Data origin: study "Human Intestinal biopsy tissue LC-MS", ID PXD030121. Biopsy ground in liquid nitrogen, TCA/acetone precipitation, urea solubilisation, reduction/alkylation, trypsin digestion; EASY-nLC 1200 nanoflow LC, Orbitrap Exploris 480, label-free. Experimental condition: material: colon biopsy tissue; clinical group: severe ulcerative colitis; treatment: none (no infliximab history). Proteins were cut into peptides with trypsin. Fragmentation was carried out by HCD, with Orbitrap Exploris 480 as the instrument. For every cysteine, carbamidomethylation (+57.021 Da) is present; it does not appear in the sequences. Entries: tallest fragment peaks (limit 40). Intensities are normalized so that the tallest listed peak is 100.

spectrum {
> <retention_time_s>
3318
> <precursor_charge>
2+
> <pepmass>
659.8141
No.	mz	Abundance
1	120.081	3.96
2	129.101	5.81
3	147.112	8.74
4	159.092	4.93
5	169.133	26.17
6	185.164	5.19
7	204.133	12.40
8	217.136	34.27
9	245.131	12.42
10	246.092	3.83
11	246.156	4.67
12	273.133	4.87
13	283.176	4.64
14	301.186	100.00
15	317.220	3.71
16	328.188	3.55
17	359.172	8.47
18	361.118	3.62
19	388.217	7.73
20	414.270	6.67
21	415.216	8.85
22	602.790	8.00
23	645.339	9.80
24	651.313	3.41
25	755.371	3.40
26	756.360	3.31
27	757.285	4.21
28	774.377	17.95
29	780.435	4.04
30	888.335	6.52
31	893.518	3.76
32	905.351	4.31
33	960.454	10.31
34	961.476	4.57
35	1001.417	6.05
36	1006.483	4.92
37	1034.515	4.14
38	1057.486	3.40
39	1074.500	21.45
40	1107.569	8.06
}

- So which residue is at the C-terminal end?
  Residue: lysine (K).

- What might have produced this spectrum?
  LMNWECAIPGK
Confidence in the match: 99%
Lower-ranked matches: -

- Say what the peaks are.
  129.101 = y1-H2O; 147.112 = y1; 159.092 = immonium W; 204.133 = y2; 217.136 = a2; 245.131 = b2; 246.092 = MN internal; 283.176 = y3-H2O; 301.186 = y3; 359.172 = b3; 361.118 = ECA internal; 414.270 = y4; 645.339 = y6; 756.360 = y7-H2O; 774.377 = y7; 888.335 = b7-NH3; 960.454 = y8; 1001.417 = b8-NH3; 1074.500 = y9

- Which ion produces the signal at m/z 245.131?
  The m/z 245.131 peak is b2, meaning the first 2 residues (LM), charge 1+.